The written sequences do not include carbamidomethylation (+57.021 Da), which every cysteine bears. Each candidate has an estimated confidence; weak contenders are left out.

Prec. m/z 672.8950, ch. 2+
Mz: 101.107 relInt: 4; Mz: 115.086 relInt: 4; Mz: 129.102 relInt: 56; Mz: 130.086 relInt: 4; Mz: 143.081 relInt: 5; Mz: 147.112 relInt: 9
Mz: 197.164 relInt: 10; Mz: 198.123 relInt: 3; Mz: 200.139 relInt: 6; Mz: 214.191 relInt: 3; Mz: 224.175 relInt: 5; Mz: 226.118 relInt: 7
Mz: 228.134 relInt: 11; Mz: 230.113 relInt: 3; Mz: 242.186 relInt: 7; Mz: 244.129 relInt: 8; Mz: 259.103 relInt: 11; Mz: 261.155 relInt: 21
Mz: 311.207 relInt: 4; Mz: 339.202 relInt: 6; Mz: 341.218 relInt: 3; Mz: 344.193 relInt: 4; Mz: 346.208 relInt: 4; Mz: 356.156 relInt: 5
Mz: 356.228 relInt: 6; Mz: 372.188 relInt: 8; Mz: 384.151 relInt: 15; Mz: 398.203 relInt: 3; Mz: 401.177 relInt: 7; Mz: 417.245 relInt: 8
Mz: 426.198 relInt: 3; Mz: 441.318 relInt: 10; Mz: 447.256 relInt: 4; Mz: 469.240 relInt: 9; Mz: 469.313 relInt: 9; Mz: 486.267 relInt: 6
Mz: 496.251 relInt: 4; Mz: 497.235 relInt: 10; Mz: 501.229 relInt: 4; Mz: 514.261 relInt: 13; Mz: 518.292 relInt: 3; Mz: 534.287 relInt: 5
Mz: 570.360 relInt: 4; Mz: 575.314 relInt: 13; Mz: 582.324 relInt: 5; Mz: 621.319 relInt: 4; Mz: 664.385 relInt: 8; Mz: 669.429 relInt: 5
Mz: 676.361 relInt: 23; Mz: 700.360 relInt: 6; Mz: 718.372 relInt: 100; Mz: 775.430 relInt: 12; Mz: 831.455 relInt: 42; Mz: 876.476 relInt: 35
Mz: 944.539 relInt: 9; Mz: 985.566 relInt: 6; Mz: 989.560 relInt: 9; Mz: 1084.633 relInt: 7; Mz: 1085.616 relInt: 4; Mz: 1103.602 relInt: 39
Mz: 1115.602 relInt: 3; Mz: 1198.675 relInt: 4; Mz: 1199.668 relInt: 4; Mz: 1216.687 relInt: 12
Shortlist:
1. KINITVTGTGVNK (near certain, 99%)
Precursor error: -1.4 ppm; Bonds covered: 12 of 12; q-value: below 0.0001; Protein's organism: Prevotella intermedia; Neutral mass: 1343.775 Da; Stretches of unproven order: none
Peak annotations:
Mz: 101.107 relInt: 4 id: a1; Mz: 115.086 relInt: 4 id: ?; Mz: 129.102 relInt: 56 id: y1-H2O; Mz: 130.086 relInt: 4 id: y1-NH3; Mz: 143.081 relInt: 5 id: ?; Mz: 147.112 relInt: 9 id: y1
Mz: 197.164 relInt: 10 id: ?; Mz: 198.123 relInt: 3 id: ?; Mz: 200.139 relInt: 6 id: internal IN-CO; Mz: 214.191 relInt: 3 id: a2; Mz: 224.175 relInt: 5 id: b2-H2O; Mz: 226.118 relInt: 7 id: ?
Mz: 228.134 relInt: 11 id: internal IN; Mz: 230.113 relInt: 3 id: ?; Mz: 242.186 relInt: 7 id: b2; Mz: 244.129 relInt: 8 id: y2-NH3; Mz: 259.103 relInt: 11 id: ?; Mz: 261.155 relInt: 21 id: y2
Mz: 311.207 relInt: 4 id: ?; Mz: 339.202 relInt: 6 id: b3-NH3; Mz: 341.218 relInt: 3 id: internal INI; Mz: 344.193 relInt: 4 id: ?; Mz: 346.208 relInt: 4 id: ?; Mz: 356.156 relInt: 5 id: ?
Mz: 356.228 relInt: 6 id: b3; Mz: 372.188 relInt: 8 id: internal TGVN; Mz: 384.151 relInt: 15 id: ?; Mz: 398.203 relInt: 3 id: ?; Mz: 401.177 relInt: 7 id: ?; Mz: 417.245 relInt: 8 id: y4
Mz: 426.198 relInt: 3 id: ?; Mz: 441.318 relInt: 10 id: a4; Mz: 447.256 relInt: 4 id: ?; Mz: 469.240 relInt: 9 id: ?; Mz: 469.313 relInt: 9 id: b4; Mz: 486.267 relInt: 6 id: ?
Mz: 496.251 relInt: 4 id: ?; Mz: 497.235 relInt: 10 id: ?; Mz: 501.229 relInt: 4 id: ?; Mz: 514.261 relInt: 13 id: ?; Mz: 518.292 relInt: 3 id: y5; Mz: 534.287 relInt: 5 id: ?
Mz: 570.360 relInt: 4 id: b5; Mz: 575.314 relInt: 13 id: y6; Mz: 582.324 relInt: 5 id: ?; Mz: 621.319 relInt: 4 id: ?; Mz: 664.385 relInt: 8 id: precursor-NH3 2+; Mz: 669.429 relInt: 5 id: b6
Mz: 676.361 relInt: 23 id: y7; Mz: 700.360 relInt: 6 id: ?; Mz: 718.372 relInt: 100 id: ?; Mz: 775.430 relInt: 12 id: y8; Mz: 831.455 relInt: 42 id: ?; Mz: 876.476 relInt: 35 id: y9
Mz: 944.539 relInt: 9 id: ?; Mz: 985.566 relInt: 6 id: b10; Mz: 989.560 relInt: 9 id: y10; Mz: 1084.633 relInt: 7 id: b11; Mz: 1085.616 relInt: 4 id: ?; Mz: 1103.602 relInt: 39 id: y11
Mz: 1115.602 relInt: 3 id: ?; Mz: 1198.675 relInt: 4 id: b12; Mz: 1199.668 relInt: 4 id: y12-NH3; Mz: 1216.687 relInt: 12 id: y12
Likely co-fragmented peptide: AASGNIIPSSTGAAK (2+, m/z 672.86): 143.081 b2; 230.113 b3; 346.208 y4; 401.177 b5; 447.256 y5; 514.261 b6; 534.287 y6; 621.319 y7; 718.372 y8; 831.455 y9; 944.539 y10; 1115.602 y12

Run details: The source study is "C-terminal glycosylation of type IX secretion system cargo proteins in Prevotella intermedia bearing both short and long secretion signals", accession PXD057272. Sample origin: Prevotella intermedia ATCC 25611 = DSM 20706. The sample: strain: ATCC 25611; medium: brain-heart infusion and tryptic soy broth with hemin, vitamin K and cysteine; time: 24 h growth. Peptides were generated by digestion with trypsin. Spectrometer: Orbitrap Fusion Lumos.